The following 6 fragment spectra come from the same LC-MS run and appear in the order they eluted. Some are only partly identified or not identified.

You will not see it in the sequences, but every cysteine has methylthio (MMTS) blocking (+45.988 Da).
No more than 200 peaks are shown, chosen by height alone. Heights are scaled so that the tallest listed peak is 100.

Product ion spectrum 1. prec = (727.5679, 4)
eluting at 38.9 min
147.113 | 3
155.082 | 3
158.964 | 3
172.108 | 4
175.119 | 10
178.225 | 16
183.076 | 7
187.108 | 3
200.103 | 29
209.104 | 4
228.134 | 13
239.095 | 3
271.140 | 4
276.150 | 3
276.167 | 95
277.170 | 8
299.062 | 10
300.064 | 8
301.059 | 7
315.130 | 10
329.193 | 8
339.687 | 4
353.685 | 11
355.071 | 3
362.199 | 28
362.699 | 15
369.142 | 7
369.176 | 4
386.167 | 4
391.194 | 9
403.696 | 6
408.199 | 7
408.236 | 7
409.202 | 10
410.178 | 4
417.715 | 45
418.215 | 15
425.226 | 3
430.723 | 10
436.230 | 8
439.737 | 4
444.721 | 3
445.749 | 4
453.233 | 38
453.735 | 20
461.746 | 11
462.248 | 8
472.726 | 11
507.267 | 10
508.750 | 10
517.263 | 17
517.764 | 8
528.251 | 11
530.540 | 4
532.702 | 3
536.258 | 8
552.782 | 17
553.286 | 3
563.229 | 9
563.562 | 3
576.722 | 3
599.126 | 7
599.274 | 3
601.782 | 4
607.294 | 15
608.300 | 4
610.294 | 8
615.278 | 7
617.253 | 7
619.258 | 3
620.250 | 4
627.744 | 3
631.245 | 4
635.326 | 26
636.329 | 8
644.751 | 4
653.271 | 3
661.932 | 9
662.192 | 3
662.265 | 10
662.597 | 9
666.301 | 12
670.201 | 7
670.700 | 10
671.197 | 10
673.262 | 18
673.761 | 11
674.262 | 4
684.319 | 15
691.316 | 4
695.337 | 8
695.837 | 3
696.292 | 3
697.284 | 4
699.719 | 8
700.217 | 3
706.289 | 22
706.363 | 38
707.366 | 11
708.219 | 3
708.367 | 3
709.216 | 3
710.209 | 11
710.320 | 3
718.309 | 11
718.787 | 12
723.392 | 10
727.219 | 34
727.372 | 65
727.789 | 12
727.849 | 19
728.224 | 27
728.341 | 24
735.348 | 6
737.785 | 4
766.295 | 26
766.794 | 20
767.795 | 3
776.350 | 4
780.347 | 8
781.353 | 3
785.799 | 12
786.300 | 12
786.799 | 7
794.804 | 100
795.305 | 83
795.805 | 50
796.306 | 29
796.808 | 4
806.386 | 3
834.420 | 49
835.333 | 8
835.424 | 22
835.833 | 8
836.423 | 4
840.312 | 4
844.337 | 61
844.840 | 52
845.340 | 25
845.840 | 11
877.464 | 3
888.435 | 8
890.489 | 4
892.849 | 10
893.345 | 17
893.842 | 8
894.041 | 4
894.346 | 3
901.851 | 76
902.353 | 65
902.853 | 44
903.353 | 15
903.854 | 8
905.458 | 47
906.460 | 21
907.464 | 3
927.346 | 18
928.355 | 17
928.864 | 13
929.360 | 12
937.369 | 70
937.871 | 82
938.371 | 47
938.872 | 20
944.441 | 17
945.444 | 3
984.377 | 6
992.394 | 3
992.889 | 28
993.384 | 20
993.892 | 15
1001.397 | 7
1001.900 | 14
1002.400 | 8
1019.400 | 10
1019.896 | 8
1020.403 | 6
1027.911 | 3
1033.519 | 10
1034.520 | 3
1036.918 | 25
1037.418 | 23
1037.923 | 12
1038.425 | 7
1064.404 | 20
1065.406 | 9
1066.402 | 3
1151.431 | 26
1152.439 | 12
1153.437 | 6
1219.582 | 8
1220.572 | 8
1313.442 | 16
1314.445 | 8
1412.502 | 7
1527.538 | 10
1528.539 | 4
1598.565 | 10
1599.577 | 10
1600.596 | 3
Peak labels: 172.108 int QA-CO | 175.119 y1 | 200.103 int QA | 209.104 int AH | 228.134 b2 | 271.140 int AQA | 276.167 y2 | 277.170 y2+i | 315.130 int QAD | 353.685 b7²⁺ | 386.167 int AQAD | 391.194 y3 | 408.199 int QAHA | 408.236 a4 | 409.202 b8-NH3²⁺ | 417.715 b8²⁺ | 418.215 b8²⁺+i | 436.230 b4 | 444.721 b9-NH3²⁺ | 453.233 b9²⁺ | 453.735 b9²⁺+i | 507.267 b5 | 508.750 b10-NH3²⁺ | 517.263 b10²⁺ | 517.764 b10²⁺+i | 528.251 y4 | 532.702 y8²⁺ | 552.782 b11²⁺ | 553.286 b11²⁺+i | 563.229 y15³⁺ | 563.562 y15³⁺+i | 601.782 b12-NH3²⁺ | 610.294 b12²⁺ | 635.326 b6 | 636.329 b6+i | 644.751 y10²⁺ | 673.262 y11²⁺ | 673.761 y11²⁺+i | 674.262 y11²⁺+2i | 691.316 y5 | 706.363 b7 | 707.366 b7+i | 708.367 b7+2i | 737.785 y12²⁺ | 766.295 y13²⁺ | 766.794 y13²⁺+i | 785.799 y14-H2O²⁺ | 786.300 y14-H2O²⁺+i | 786.799 y14-H2O²⁺+2i | 794.804 y14²⁺ | 795.305 y14²⁺+i | 795.805 y14²⁺+2i | 796.306 y14²⁺+3i | 834.420 b8 | 835.333 y15-H2O²⁺ | 835.424 b8+i | 835.833 y15-H2O²⁺+i | 836.423 b8+2i | 840.312 y6 | 844.337 y15²⁺ | 844.840 y15²⁺+i | 845.340 y15²⁺+2i | 845.840 y15²⁺+3i | 877.464 a9 | 888.435 b9-NH3 | 892.849 y16-H2O²⁺ | 893.345 y16-NH3²⁺ | 893.842 y16-NH3²⁺+i | 894.346 y16-NH3²⁺+2i | 901.851 y16²⁺ | 902.353 y16²⁺+i | 902.853 y16²⁺+2i | 903.353 y16²⁺+3i | 905.458 b9 | 906.460 b9+i | 907.464 b9+2i | 927.346 y7 | 928.355 y7+i | 929.360 y7+2i | 937.369 y17²⁺ | 937.871 y17²⁺+i | 938.371 y17²⁺+2i | 938.872 y17²⁺+3i | 992.394 y18-H2O²⁺ | 992.889 y18-NH3²⁺ | 993.384 y18-NH3²⁺+i | 993.892 y18-NH3²⁺+2i | 1001.397 y18²⁺ | 1001.900 y18²⁺+i | 1002.400 y18²⁺+2i | 1027.911 y19-H2O²⁺ | 1033.519 b10 | 1034.520 b10+i | 1036.918 y19²⁺ | 1037.418 y19²⁺+i | 1037.923 y19²⁺+2i | 1038.425 y19²⁺+3i | 1064.404 y8 | 1065.406 y8+i | 1066.402 y8+2i | 1151.431 y9 | 1152.439 y9+i | 1153.437 y9+2i | 1219.582 b12
Assignment: VQAHAQAQAQADVGGEGHSHSCYHDTR isolated at M+1
How sure: near certain, 99%
Other possibilities: none
Calculated mass: 2905.2369 Da; Measured neutral mass: 2906.242 Da (M+1 peak)

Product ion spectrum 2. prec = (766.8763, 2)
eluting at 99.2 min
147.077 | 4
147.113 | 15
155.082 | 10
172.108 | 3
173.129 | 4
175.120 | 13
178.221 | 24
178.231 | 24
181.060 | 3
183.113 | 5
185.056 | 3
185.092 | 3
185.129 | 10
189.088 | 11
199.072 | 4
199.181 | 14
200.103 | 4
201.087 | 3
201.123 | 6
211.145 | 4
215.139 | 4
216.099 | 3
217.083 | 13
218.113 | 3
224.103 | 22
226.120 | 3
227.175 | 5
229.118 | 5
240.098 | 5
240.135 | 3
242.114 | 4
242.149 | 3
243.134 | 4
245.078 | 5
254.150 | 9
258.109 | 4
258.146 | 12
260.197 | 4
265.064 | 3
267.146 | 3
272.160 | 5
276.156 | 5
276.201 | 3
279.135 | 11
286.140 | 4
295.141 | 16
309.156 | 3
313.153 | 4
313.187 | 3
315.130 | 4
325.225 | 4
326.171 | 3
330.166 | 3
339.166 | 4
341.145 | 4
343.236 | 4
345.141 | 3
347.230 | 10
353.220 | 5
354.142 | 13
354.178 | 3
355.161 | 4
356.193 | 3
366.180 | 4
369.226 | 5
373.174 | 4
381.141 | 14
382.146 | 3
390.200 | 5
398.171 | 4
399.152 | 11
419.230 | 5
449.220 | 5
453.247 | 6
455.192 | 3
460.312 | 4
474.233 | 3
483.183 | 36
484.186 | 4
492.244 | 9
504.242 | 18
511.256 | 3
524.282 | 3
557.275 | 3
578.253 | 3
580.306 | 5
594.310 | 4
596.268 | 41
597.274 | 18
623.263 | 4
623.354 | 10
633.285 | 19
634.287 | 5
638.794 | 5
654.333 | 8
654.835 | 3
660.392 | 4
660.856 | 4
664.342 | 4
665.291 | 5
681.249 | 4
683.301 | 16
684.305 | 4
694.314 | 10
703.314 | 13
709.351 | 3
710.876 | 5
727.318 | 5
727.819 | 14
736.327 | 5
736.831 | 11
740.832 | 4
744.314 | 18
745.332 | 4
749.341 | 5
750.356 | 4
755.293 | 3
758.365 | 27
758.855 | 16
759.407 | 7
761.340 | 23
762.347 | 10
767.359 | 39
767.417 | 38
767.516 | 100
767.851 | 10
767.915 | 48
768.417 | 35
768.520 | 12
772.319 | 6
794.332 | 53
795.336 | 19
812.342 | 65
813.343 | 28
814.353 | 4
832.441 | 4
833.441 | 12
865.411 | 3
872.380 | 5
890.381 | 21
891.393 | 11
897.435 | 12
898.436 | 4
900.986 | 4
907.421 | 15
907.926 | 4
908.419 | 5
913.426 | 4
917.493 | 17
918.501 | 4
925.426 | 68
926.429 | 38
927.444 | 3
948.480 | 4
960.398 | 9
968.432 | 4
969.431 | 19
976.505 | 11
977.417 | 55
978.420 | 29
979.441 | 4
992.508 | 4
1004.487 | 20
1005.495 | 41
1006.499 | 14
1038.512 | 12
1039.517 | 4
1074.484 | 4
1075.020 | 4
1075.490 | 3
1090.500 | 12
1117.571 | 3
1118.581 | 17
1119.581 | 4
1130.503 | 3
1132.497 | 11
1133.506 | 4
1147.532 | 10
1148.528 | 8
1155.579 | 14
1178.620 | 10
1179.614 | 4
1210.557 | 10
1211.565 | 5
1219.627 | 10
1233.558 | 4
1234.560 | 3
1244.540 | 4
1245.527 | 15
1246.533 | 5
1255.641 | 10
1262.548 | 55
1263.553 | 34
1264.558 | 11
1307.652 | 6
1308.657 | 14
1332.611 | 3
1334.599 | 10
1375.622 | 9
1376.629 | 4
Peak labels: none
Assignment: no peptide assigned
Measured neutral mass: 1531.738 Da

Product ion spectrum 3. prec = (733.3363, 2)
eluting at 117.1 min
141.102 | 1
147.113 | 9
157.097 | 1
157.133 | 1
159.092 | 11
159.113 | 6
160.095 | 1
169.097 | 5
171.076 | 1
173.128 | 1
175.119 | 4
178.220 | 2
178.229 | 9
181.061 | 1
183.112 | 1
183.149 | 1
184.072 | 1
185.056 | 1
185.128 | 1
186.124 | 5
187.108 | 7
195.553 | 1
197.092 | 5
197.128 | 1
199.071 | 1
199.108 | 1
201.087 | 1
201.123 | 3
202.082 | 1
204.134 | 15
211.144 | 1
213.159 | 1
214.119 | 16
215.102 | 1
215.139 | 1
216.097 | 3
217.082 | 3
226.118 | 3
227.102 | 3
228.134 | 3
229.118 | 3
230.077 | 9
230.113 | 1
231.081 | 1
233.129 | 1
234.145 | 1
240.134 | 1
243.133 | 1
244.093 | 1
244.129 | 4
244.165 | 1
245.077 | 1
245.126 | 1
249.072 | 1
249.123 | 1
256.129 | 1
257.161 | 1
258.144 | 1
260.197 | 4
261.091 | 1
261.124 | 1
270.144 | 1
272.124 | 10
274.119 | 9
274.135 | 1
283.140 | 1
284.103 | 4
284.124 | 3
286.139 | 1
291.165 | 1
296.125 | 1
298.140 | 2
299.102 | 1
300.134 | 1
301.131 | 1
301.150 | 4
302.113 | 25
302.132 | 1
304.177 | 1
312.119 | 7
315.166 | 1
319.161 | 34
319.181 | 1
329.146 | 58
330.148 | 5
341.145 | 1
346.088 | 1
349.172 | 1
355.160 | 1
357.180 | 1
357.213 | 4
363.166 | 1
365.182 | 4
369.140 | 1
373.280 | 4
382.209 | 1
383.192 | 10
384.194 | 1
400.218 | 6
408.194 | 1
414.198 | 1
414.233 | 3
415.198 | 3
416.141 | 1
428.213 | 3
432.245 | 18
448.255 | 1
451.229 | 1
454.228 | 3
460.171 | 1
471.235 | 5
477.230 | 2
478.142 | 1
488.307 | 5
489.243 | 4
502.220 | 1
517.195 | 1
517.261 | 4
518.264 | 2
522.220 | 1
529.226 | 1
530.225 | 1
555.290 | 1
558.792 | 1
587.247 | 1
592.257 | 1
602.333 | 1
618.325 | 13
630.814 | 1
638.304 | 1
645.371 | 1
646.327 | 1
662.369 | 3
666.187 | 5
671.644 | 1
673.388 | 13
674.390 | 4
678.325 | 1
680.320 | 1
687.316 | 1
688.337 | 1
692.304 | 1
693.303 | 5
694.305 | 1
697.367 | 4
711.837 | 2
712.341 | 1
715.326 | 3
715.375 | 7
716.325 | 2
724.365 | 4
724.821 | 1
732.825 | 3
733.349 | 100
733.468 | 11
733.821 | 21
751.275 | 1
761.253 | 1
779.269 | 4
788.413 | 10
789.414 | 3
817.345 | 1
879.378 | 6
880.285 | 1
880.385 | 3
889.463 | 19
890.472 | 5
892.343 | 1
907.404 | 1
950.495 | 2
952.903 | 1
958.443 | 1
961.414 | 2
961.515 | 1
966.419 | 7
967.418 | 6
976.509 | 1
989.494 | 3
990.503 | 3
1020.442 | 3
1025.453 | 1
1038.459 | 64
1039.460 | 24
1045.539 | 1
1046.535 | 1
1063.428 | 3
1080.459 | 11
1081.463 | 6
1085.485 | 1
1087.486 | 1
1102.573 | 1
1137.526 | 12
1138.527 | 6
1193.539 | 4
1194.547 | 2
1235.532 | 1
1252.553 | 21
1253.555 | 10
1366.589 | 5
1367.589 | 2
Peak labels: 147.113 y1 | 186.124 a2 | 187.108 int DV-CO | 197.092 b2-NH3 | 199.071 int TN(deam)-H2O | 201.123 int DL-CO | 202.082 int ND-CO | 214.119 b2 | 215.102 int DV | 216.097 int QD-CO | 217.082 int TN(deam) | 229.118 int DL | 230.077 int ND | 231.081 int ND+i | 244.093 int QD | 249.072 int VC | 260.197 y2 | 301.150 a3 | 312.119 b3-NH3 | 329.146 b3 | 330.148 b3+i | 373.280 y3 | 400.218 a4 | 414.198 int GQDL | 416.141 int N(deam)GQD | 428.213 b4 | 478.142 int NDVC | 488.307 y4 | 673.388 y6 | 674.390 y6+i | 724.821 prec-NH3²⁺ | 788.413 y7 | 789.414 y7+i | 889.463 y8 | 890.472 y8+i | 1020.442 y9-H2O | 1038.459 y9 | 1039.460 y9+i | 1137.526 y10 | 1138.527 y10+i | 1235.532 y11-NH3 | 1252.553 y11 | 1253.555 y11+i | 1366.589 y12 | 1367.589 y12+i
Assignment: VNDVCTN(deam)GQDLIK
How sure: near certain, 99%
Other possibilities: none
Calculated mass: 1464.6589 Da; Error: -0.6 ppm; Measured neutral mass: 1464.658 Da

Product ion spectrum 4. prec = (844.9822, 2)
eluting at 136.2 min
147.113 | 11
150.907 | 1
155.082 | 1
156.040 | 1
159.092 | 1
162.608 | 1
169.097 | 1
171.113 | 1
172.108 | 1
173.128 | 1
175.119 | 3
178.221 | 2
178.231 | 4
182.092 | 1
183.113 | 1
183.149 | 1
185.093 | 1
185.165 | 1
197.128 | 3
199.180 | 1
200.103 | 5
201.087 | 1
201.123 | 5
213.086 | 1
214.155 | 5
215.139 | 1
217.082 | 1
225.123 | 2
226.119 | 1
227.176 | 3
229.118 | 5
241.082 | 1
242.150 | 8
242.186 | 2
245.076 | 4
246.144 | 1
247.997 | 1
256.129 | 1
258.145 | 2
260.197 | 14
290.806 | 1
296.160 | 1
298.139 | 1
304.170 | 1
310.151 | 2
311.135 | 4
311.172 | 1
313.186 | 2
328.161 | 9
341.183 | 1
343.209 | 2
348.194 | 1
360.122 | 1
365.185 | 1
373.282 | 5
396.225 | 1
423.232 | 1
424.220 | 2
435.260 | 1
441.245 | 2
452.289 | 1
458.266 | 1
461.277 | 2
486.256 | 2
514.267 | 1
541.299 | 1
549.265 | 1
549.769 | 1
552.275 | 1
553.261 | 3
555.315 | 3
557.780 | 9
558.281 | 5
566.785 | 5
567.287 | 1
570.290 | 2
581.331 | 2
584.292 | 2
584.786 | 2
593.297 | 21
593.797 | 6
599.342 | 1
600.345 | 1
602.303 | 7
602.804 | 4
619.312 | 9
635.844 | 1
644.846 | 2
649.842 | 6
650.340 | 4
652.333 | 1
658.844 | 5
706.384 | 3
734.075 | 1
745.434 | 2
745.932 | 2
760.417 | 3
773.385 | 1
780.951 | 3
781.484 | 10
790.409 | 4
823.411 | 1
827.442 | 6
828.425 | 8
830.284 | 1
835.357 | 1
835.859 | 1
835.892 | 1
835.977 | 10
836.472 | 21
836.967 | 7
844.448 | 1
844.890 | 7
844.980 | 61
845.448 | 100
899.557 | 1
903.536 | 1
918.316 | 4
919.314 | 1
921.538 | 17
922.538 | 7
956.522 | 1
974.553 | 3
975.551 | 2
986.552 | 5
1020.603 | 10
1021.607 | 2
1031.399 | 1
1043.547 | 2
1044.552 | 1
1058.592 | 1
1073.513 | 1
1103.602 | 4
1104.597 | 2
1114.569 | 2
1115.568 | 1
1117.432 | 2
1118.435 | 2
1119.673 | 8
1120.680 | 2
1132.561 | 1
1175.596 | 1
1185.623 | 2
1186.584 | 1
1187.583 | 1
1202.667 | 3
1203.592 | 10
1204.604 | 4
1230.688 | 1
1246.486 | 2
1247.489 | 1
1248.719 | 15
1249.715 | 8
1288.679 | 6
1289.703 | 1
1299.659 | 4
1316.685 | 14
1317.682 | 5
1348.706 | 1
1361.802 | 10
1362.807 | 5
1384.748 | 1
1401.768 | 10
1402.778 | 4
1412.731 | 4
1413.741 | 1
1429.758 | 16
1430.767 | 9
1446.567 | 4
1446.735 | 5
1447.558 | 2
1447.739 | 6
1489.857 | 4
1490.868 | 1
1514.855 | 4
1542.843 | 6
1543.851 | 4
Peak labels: none
Assignment: not identified
Measured neutral mass: 1687.950 Da

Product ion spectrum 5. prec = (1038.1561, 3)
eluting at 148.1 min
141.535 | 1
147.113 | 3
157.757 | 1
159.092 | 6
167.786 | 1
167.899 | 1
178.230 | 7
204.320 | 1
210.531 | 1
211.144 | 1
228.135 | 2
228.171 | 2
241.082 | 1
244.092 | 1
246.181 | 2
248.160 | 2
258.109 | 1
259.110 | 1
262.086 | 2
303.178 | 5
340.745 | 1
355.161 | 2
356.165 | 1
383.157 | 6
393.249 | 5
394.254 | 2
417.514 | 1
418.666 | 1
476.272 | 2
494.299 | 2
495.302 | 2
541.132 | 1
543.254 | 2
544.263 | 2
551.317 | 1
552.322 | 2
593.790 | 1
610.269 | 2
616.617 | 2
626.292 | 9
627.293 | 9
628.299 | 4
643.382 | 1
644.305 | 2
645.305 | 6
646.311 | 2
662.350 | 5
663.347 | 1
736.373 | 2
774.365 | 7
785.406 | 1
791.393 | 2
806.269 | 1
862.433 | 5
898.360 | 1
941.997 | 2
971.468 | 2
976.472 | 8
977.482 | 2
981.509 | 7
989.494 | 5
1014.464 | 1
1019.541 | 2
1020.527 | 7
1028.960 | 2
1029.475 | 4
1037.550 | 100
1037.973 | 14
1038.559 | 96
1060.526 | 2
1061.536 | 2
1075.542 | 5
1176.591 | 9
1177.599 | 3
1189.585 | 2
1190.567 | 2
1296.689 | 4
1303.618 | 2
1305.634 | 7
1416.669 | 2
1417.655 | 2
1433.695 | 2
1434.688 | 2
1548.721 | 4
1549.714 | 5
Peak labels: 147.113 y1 | 159.092 imm. W | 211.144 b2-NH3 | 228.171 b2 | 244.092 int DQ | 246.181 y2 | 258.109 int QE | 262.086 int GGM(ox) | 476.272 y4 | 662.350 y5 | 663.347 y5+i | 774.365 y6-NH3 | 785.406 b7 | 791.393 y6 | 862.433 y7 | 976.472 y8 | 977.482 y8+i | 989.494 b9 | 1060.526 b10 | 1061.536 b10+i | 1075.542 y9 | 1176.591 y10 | 1177.599 y10+i | 1189.585 b11 | 1303.618 b13 | 1305.634 y11 | 1416.669 y12-NH3 | 1433.695 y12 | 1434.688 y12+i | 1548.721 y13 | 1549.714 y13+i
Assignment: VKVDDLDGFAEGGM(ox)IDQETVNAEWETVK isolated at M+1
How sure: near certain, 99%
Other possibilities: none
Calculated mass: 3110.4390 Da; Measured neutral mass: 3111.446 Da (M+1 peak)

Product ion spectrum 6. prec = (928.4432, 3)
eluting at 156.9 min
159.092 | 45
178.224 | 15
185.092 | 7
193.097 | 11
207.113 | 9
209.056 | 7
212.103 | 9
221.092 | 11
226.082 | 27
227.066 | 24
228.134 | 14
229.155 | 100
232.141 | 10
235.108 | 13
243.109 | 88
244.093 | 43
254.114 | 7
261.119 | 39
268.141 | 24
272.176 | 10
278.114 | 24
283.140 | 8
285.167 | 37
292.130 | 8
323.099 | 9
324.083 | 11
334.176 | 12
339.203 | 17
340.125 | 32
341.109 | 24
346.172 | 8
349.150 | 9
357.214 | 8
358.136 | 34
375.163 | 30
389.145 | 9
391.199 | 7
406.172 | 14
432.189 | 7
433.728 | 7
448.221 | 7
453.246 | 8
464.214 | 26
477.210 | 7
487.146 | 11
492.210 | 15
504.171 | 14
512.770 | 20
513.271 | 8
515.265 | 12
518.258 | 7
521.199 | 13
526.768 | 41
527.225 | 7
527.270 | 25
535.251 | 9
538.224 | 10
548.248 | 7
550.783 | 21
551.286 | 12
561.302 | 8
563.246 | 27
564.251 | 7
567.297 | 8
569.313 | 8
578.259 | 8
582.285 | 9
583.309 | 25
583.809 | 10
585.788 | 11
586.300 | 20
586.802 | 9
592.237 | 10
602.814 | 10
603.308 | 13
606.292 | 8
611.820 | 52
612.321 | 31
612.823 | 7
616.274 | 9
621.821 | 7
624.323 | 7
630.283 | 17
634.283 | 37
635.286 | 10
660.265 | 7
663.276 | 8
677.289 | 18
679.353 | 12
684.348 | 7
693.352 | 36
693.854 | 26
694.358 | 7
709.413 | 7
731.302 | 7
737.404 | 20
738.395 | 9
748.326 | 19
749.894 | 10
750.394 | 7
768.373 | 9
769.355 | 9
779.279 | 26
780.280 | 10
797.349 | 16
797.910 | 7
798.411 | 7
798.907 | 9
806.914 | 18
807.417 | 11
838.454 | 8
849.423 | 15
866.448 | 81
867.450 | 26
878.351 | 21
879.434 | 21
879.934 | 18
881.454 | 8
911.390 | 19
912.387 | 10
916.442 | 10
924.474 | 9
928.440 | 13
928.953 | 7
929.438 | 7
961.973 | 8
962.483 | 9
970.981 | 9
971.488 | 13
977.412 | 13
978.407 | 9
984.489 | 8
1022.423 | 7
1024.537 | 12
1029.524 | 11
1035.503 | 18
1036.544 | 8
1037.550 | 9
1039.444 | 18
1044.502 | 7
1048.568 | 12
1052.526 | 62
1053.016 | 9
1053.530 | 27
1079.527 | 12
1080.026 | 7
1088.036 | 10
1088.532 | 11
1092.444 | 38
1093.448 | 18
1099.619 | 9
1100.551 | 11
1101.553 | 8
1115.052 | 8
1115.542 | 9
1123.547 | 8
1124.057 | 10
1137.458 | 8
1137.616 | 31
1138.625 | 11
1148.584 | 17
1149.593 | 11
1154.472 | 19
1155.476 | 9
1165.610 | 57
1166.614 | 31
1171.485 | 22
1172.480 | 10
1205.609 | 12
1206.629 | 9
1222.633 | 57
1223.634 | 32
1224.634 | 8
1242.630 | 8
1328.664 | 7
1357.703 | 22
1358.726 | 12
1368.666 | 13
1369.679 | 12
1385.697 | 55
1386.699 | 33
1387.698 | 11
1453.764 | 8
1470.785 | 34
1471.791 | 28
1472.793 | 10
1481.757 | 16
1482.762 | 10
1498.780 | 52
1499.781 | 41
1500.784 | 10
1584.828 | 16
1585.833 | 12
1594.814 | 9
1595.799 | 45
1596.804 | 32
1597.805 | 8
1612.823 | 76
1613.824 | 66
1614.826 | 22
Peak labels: 159.092 imm. W | 243.109 int GQG | 268.141 b2-NH3 | 283.140 int PGQ | 285.167 b2 | 433.728 b8²⁺ | 453.246 int PGQGL | 518.258 b9-NH3²⁺ | 526.768 b9²⁺ | 527.270 b9²⁺+i | 567.297 b5 | 582.285 int PGQGLE | 583.309 b10²⁺ | 583.809 b10²⁺+i | 602.814 b11-H2O²⁺ | 603.308 b11-NH3²⁺ | 611.820 b11²⁺ | 612.321 b11²⁺+i | 612.823 b11²⁺+2i | 624.323 b6 | 709.413 a7 | 737.404 b7 | 838.454 b15²⁺ | 849.423 b8-NH3 | 866.448 b8 | 867.450 b8+i | 928.440 prec³⁺ | 1024.537 a9 | 1035.503 b9-NH3 | 1052.526 b9 | 1053.530 b9+i | 1137.616 a10 | 1138.625 a10+i | 1148.584 b10-NH3 | 1149.593 b10-NH3+i | 1165.610 b10 | 1166.614 b10+i | 1205.609 b11-NH3 | 1222.633 b11 | 1223.634 b11+i | 1224.634 b11+2i
Assignment: QRPGQGLEWIGRIAP(ox)GSGSTYYNEM
How sure: toss-up, 60%
Other possibilities: QRPGQGLEWIGRIAPGSGSTYYNEM(ox) - long shot, 5%
Localization is not certain.
Measured neutral mass: 2782.308 Da

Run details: Sample origin: Mus musculus. The study asks how Fgf/Erk signalling inhibition in mouse trophoblast stem cells turns the repressor Erf into a partner of the NCoR1/2 co-repressor complex to drive differentiation. Flag-tagged Erf or Tbl1x was pulled down from nuclear extracts of PD0325901-treated cells and interactors were identified by mass spectrometry. These two runs are Tbl1x-3xFlag pull-downs after PD treatment. Anti-FLAG M2 co-immunoprecipitation from nuclear extracts of Tbl1x-3xFlag trophoblast stem cells; on-bead trypsin/LysC digestion; nano RSLC coupled to Orbitrap Fusion Lumos or Q Exactive HF. Sample conditions: strain: TSGFP trophoblast stem cell line; material: trophoblast stem cells; genotype: Tbl1x-3xFlag overexpression; treatment: PD0325901; dose: 3 µM; extract: anti-FLAG co-immunoprecipitation of nuclear extract, on-bead digest; method: Orbitrap Fusion Lumos. Digestion enzyme: trypsin. Ion dissociation was performed by HCD.